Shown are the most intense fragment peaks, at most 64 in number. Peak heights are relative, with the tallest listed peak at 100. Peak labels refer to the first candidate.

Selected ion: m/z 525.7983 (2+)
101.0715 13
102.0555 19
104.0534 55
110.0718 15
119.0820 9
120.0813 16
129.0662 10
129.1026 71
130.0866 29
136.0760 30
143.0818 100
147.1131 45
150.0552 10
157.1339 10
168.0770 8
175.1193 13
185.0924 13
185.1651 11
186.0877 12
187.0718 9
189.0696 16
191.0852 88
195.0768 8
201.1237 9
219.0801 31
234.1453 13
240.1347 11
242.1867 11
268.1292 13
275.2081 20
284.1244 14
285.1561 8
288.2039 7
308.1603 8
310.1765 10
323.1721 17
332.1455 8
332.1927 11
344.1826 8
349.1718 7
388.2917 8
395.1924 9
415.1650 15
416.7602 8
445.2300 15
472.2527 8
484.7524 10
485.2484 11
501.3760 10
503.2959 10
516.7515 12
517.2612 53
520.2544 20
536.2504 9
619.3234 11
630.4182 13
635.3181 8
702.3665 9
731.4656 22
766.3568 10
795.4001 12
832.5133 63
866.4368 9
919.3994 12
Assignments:
102.0555,imm(E)
104.0534,imm(M)
129.1026,y1-H2O
130.0866,y1-NH3
147.1131,y1
191.0852,a2
219.0801,b2
275.2081,y2
332.1455,internal TTE
344.1826,internal TEL
388.2917,y3
416.7602,y7++
445.2300,internal TTEL
501.3760,y4
630.4182,y5
731.4656,y6
832.5133,y7
Proposed peptide: SMTTELLKK (99%)
Modifications: none
Bond coverage: 7 of 8
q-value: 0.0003
Protein: Citrate synthase (LOC116294454, A0A6P8HZ75)
Position in protein: 458-466
Neutral mass: 1049.582 Da
Order not shown by the fragments: S1-M2

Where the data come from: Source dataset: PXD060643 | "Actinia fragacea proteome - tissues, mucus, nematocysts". Biological source: Actinia fragacea. Recorded for this sample: extract: SDT buffer protein extract, trypsin digest. For digestion, trypsin was used. Instrument: Q Exactive HF, HCD.